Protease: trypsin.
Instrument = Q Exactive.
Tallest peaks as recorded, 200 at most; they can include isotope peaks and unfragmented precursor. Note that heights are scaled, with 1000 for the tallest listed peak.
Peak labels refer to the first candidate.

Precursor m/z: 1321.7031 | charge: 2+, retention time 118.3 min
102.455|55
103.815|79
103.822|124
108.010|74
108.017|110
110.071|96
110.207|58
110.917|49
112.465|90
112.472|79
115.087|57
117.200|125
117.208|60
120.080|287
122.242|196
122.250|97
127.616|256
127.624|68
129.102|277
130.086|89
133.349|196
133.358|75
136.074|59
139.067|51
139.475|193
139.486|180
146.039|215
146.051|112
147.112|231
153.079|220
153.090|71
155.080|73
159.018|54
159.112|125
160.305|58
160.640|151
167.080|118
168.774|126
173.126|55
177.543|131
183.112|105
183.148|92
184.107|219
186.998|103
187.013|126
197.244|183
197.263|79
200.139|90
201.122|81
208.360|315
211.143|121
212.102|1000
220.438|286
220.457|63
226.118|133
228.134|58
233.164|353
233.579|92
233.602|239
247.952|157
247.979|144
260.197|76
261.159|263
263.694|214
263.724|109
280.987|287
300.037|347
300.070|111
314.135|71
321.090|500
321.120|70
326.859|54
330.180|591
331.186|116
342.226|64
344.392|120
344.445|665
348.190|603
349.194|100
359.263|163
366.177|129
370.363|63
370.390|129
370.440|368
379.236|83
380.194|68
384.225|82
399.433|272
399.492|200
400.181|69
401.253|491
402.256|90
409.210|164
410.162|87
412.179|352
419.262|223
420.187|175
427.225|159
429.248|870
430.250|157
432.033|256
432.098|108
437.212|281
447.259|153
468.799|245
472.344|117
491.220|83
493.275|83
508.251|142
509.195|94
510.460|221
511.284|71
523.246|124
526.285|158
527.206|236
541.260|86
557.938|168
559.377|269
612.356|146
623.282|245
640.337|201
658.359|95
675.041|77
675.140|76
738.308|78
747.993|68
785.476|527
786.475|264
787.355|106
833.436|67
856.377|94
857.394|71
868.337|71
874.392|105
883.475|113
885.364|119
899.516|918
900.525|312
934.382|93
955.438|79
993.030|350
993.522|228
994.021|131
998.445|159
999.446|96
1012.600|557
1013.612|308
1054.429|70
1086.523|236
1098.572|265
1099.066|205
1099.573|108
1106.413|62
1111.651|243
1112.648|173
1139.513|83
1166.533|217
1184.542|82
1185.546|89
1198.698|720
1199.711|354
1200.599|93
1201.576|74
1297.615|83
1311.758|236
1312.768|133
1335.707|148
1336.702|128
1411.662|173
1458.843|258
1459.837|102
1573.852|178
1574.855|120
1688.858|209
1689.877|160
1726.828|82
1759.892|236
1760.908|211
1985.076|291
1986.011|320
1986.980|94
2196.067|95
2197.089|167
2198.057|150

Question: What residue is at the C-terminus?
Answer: K, that is, lysine.

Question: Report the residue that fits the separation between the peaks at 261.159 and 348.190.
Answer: The gap equals 87.031 and corresponds to serine (S), which has a residue mass of 87.032.

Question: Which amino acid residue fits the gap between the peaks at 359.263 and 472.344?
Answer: The peaks are 113.081 apart, matching leucine or isoleucine (L/I) with residue mass 113.084.

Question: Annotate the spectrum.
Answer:
- imm. F, 120.080
- y1-H2O, 129.102
- y1-NH3, 130.086
- y1, 147.112
- PGA internal, 226.118
- a2, 233.164
- y2, 260.197
- b2, 261.159
- PES internal, 314.135
- b3-H2O, 330.180
- b3-H2O 13C, 331.186
- b3, 348.190
- b3 13C, 349.194
- y3, 359.263
- PNPG internal, 366.177
- PGAAD internal, 412.179
- a4, 419.262
- b4-H2O, 429.248
- b4-H2O 13C, 430.250
- PNPGA internal, 437.212
- b4, 447.259
- y4, 472.344
- PNPGAA internal, 508.251
- PESLV internal, 526.285
- PGAADD internal, 527.206
- y5, 559.377
- b6-H2O, 640.337
- b6, 658.359
- y7, 785.476
- y7 13C, 786.475
- b9, 883.475
- y8, 899.516
- y8 13C, 900.525
- y19++, 993.030
- y9, 1012.600
- y9 13C, 1013.612
- y21++, 1098.572
- y21++ 13C, 1099.066
- y21++ 13C2, 1099.573
- y10, 1111.651
- y10 13C, 1112.648
- b12-H2O, 1166.533
- b12, 1184.542
- b12 13C, 1185.546
- y11, 1198.698
- y11 13C, 1199.711
- y13, 1458.843
- y13 13C, 1459.837
- y14, 1573.852
- y14 13C, 1574.855
- y19, 1985.076

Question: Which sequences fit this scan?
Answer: {"LFSVPNPGAADDFLSVINPESLVIK": "99%"}

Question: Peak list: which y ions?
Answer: y1, y2, y3, y4, y5, y7, y8, y9, y10, y11, y13, y14, y19 and y21.

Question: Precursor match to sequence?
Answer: The computed m/z is 1321.7074; the error is therefore -3.3 ppm.